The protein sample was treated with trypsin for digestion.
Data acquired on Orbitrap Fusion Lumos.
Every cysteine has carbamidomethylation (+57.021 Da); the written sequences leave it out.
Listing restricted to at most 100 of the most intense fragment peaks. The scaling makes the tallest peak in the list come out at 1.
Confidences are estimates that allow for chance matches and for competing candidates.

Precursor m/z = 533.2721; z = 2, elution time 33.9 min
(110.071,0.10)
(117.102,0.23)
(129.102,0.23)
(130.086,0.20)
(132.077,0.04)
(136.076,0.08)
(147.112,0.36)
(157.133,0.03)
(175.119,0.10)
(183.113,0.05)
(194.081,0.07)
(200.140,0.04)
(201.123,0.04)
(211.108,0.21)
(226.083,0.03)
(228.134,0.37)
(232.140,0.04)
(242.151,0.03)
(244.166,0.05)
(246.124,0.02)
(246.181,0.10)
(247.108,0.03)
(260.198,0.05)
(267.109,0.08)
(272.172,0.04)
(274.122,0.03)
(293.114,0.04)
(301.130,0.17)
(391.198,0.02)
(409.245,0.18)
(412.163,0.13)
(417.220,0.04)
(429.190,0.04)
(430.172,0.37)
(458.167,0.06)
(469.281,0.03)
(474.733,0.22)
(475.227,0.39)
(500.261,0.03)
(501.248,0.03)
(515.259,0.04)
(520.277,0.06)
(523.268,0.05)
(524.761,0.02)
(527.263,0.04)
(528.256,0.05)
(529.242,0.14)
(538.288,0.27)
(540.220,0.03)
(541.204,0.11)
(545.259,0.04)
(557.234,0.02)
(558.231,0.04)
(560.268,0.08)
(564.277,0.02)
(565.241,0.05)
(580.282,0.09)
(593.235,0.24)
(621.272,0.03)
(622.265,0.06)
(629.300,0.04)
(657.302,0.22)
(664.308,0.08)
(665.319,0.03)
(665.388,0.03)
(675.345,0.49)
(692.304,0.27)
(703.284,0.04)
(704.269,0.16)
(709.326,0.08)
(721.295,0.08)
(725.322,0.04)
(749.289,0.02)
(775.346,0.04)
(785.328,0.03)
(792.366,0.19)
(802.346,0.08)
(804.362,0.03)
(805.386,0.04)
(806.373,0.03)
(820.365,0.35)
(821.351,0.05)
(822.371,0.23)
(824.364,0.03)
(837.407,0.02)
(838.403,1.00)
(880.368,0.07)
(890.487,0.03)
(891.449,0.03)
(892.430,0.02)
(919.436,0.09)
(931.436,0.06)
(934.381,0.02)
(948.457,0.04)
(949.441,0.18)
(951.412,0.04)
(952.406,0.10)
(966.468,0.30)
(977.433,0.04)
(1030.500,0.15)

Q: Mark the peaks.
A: 110.071 is H immonium | 129.102 is y_1-H2O | 130.086 is y_1-NH3 | 136.076 is Y immonium | 147.112 is y_1 | 200.140 is a_2 | 211.108 is b_2-NH3 | 228.134 is b_2 | 246.181 is y_2 | 267.109 is int. HE | 293.114 is int. EY | 301.130 is int. YH | 391.198 is b_3 | 409.245 is y_3 | 412.163 is int. YHE-H2O | 429.190 is int. QYH | 430.172 is int. YHE | 474.733 is y_7-H2O(2+) | 475.227 is y_7-NH3(2+) | 500.261 is a_4 | 520.277 is y_4-H2O | 524.761 is precursor-NH3(2+) | 528.256 is b_4 | 529.242 is int. HEYV | 538.288 is y_4 | 558.231 is int. QYHE | 593.235 is int. YHEY | 657.302 is b_5 | 675.345 is y_5 | 792.366 is a_6 | 802.346 is b_6-H2O | 820.365 is b_6 | 838.403 is y_6 | 919.436 is b_7 | 948.457 is y_7-H2O | 949.441 is y_7-NH3 | 966.468 is y_7

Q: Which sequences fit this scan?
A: VQYHEYVK
Assignment confidence: 0.99